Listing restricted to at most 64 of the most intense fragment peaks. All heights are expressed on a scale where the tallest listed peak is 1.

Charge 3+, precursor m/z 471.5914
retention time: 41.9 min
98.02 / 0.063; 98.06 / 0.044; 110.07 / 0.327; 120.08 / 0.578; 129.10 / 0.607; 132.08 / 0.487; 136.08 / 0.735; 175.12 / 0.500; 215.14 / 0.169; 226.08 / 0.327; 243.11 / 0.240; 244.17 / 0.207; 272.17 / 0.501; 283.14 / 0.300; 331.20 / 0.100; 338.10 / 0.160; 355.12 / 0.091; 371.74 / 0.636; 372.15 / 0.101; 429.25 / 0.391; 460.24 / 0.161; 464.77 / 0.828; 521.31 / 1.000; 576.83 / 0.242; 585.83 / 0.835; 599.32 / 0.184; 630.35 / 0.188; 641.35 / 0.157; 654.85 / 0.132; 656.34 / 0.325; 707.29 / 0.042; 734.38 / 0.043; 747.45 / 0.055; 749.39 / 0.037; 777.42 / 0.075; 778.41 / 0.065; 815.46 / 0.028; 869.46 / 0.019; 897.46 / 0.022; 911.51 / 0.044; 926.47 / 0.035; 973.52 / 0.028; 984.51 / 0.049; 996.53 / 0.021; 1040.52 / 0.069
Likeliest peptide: NQELADAVLAGRR (secure)
Formula: C58H101N21O20 | Monoisotopic mass: 1411.7532 Da | Explained intensity: 47% | Backbone bonds with an ion: 6 of 12 | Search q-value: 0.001 | From protein: Polyamine-modulated factor 1 (Pmf1, Q9CPV5) | Protein positions: 156-168 | Species: Mus musculus | Measured neutral mass: 1411.752 Da | Residues whose order the peaks leave open: N1-Q2, A7-R12
Peaks accounted for: 175.12 y1; 226.08 b2-NH3; 243.11 b2; 371.74 y7^2+; 372.15 b3; 429.25 y8^2+; 464.77 y9^2+; 521.31 y10^2+; 576.83 y11-H2O^2+; 585.83 y11^2+; 641.35 y12-NH3^2+; 911.51 y9-NH3

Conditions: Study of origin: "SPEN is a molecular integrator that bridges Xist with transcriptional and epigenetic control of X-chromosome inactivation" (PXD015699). The analysed material came from Mus musculus. Recorded for this sample: material: nuclear extract; extract: GFP-trap immunoprecipitate. Proteins were digested with trypsin. Measured on Q Exactive HF-X (HCD).